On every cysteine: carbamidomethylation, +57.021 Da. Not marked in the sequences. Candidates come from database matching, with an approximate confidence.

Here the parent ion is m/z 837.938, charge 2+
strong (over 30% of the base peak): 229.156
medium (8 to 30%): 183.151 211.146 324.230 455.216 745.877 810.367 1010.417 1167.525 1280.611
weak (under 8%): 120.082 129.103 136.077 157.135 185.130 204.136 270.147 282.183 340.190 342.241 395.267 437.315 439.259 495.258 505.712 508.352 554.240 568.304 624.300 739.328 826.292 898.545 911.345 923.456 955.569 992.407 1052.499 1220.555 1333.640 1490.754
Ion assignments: y2 +PL (229.16), y3 +L (342.24), y13 (1490.75), b2 +AI (185.13), b8 (911.35), b9 +V (1010.42), b11 +PL (1220.56), b12 +L (1333.64), y2-18 (211.15), y3-18 (324.23), y4-18 (437.32), b9-18 (992.41), a2 (157.14)
Likeliest peptide: AIASCTCM[Oxidation]VPLLLPL
Conf.: very likely, 90%
Lower-ranked matches: none
Molecular formula: C73H127N17O21S3
Theoretical neutral mass: 1673.8555 Da
Matched intensity: 51%
Bonds covered: 6 of 14
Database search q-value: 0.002
Peptide ends: one end was not made by the enzyme

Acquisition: The proteins underwent trypsin digestion. The mass spectrometer used was Orbitrap Fusion Lumos, with HCD as the fragmentation method.